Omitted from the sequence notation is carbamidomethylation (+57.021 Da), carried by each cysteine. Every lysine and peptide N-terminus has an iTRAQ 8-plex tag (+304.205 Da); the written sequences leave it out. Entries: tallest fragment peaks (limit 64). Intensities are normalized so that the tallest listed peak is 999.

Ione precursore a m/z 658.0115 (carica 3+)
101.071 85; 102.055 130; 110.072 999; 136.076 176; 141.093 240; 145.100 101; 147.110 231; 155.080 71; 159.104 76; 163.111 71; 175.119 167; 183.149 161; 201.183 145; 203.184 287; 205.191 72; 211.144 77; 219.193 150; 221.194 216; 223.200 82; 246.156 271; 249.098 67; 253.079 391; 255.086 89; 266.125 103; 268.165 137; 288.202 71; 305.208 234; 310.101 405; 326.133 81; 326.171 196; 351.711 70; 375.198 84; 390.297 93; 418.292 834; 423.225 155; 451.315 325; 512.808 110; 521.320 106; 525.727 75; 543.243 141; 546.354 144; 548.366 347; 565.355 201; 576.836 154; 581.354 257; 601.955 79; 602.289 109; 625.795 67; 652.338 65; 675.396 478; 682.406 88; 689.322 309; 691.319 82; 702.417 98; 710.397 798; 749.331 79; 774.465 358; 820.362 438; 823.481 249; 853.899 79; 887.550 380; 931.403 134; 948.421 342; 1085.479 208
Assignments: 175.12 [y1 +R], 246.16 [y2 +A], 375.20 [y3 +E], 689.32 [y6 +GQE], 820.36 [y7 +M], 948.42 [y8 +Q], 1085.48 [y9 +H], 543.24 [y9++], 418.29 [b1 +I], 546.35 [b2 +Q], 675.40 [b3 +E], 774.47 [b4 +V], 887.55 [b5 +L], 512.81 [b6++ +H], 576.84 [b7++ +Q], 931.40 [y8-NH3], 652.34 [precursor-NH3+++], 266.13 [internal HQ], 101.07 [Imm-Q], 102.06 [Imm-E], 110.07 [Imm-H]
Putative peptide: IQEVLHQMGQEEAR (near certain, 99%)
Modifications: only the fixed ones
Molecular formula: C76[13C]7H138N25[15N]O27S
Precursor mass error: -1.2 ppm
Bond coverage: 11 of 13
Protein match: Putative caprin-1-like isoform X2 (C7M84_000474, A0A423TWD5)
Location: 118-131
Organism: Penaeus vannamei
Order not fixed by the main ion series: G9-E11

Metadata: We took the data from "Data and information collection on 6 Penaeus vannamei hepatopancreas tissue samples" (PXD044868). The sample originates from Penaeus vannamei. Recorded for this sample: material: hepatopancreas; treatment: white spot syndrome virus infection; time: 12 h post infection. The digesting enzyme was trypsin. Run on Q Exactive HF.